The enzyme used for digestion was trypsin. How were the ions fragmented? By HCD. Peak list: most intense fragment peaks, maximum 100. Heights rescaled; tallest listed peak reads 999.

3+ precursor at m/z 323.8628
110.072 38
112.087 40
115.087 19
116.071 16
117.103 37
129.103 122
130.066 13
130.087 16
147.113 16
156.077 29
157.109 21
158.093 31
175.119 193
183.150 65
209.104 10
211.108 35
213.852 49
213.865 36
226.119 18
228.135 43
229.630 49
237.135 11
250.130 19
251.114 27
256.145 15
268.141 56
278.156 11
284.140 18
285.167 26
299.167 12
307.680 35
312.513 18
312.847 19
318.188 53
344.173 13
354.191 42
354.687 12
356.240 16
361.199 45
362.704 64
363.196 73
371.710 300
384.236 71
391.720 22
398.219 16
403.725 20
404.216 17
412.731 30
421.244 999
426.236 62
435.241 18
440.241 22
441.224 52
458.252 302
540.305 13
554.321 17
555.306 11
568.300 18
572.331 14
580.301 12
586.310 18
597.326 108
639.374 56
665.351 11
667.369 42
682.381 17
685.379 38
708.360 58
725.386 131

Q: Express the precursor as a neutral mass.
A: The value is 968.567 Da, the product of (m/z − 1.00728) and 3.

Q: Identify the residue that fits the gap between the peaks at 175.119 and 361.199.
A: Observed 186.080, residue mass 186.079, matched to tryptophan (W).

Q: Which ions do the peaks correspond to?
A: 112.087 is immonium R-NH3 | 157.109 is y1-H2O | 158.093 is y1-NH3 | 175.119 is y1 | 228.135 is int. VQ | 229.630 is y3^2+ | 256.145 is int. PW-CO | 284.140 is int. PW | 285.167 is int. QR | 299.167 is y4-NH3^2+ | 307.680 is y4^2+ | 318.188 is precursor-NH3^3+ | 344.173 is y2-NH3 | 361.199 is y2 | 363.196 is y5-NH3^2+ | 371.710 is y5^2+ | 384.236 is int. VQR | 412.731 is y6-NH3^2+ | 421.244 is y6^2+ | 440.241 is y3-H2O | 441.224 is y3-NH3 | 458.252 is y3 | 568.300 is int. QRPW | 597.326 is y4-NH3 | 725.386 is y5-NH3

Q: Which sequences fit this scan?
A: KVQRPWR - 99%

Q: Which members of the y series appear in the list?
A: y1, y2, y3, y4, y5 and y6.

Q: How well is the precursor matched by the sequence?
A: The calculated m/z is 323.8629, so the error is -0.3 ppm.

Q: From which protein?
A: Propionyl-CoA carboxylase beta chain, mitochondrial (PCCB, P05166, Homo sapiens), residues 526 to 532.

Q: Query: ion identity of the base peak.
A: At m/z 421.244 the ion is y6^2+, which denotes the last 6 residues (VQRPWR), charge 2+.